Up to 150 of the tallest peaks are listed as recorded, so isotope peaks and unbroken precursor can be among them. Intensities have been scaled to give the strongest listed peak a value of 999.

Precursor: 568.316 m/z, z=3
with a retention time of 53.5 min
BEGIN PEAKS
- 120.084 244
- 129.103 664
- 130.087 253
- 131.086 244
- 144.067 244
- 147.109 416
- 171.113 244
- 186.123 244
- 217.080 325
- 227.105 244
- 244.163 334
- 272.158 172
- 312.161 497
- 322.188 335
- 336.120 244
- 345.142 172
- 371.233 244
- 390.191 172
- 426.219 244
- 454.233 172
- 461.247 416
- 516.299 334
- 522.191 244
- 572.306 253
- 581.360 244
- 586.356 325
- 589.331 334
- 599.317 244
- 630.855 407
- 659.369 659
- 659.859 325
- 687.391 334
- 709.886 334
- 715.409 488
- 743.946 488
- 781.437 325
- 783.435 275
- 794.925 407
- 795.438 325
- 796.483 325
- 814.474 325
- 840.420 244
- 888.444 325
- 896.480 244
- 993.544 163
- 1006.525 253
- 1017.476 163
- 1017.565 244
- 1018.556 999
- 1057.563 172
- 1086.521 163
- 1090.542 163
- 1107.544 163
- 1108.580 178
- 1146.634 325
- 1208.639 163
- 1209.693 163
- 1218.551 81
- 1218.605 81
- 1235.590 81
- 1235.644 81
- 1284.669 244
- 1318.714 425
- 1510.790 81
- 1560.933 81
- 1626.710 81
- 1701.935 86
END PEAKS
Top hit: DTLINKGFVEIQTPK
Match probability: 99%
Alternative assignments: none found
PTMs: none | Formula: C77H127N19O24 | Bonds covered: 9 of 14 | Observed mass: 1701.926 Da | Order not fixed by the main ion series: D1-T2, G7-F8, I11-T13, P14-K15
Fragment annotation:
y1-18: 129.103
y1-17: 130.087
b2: 217.080
y2: 244.163
b3-18: 312.161
y5: 586.356
y11(2+): 630.855
y12(2+): 687.391
y6: 715.409
y13(2+): 743.946
y7: 814.474
y9: 1018.556
y10: 1146.634

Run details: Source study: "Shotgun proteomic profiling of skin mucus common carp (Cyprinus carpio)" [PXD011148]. The biological source of the sample is Cyprinus carpio. Conditions of this sample: material: skin mucus; treatment: Ichthyophthirius multifiliis exposure by cohabitation; time: 9 days post-exposure; group: exposed 9 days. The protease used was trypsin. Instrument for these spectra: TripleTOF 5600.